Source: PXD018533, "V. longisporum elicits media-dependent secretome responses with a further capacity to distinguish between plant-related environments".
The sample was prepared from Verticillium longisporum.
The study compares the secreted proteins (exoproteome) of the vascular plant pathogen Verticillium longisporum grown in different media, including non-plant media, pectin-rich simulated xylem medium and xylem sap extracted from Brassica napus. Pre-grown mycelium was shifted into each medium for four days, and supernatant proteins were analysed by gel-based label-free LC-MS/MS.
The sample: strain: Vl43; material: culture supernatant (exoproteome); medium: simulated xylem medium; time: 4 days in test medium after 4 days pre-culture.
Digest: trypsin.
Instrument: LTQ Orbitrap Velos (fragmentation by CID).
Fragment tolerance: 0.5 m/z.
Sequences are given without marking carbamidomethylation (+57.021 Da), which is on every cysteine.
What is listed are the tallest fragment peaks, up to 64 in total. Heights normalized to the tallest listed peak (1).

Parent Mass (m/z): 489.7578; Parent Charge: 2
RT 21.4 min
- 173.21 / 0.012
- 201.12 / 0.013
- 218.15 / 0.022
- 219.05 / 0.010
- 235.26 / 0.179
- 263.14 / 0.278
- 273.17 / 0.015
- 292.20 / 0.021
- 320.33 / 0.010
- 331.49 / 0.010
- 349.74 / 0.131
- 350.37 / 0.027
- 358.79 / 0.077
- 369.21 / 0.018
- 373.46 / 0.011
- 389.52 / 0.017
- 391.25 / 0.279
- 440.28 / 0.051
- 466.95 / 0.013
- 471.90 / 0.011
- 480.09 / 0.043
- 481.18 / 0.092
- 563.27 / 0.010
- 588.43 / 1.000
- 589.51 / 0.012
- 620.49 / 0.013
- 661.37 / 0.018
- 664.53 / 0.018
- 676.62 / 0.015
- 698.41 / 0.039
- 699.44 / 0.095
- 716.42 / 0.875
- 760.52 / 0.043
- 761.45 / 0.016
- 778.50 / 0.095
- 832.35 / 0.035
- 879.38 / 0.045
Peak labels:
- 218.15: y2
- 588.43: y5
- 716.42: y6
- 358.79: y6++
- 879.38: y7
- 440.28: y7++
- 263.14: b2
- 391.25: b3
- 832.35: b7
- 698.41: y6-H2O
- 699.44: y6-NH3
- 235.26: a2
- 589.51: y5 13C
Leading candidate: VYQPCLAK, firm
Mods: only the fixed ones; Monoisotopic mass: 977.5004 Da; Precursor mass error: +0.6 ppm; Explained intensity: 81%; Cleavages seen: 5 of 7; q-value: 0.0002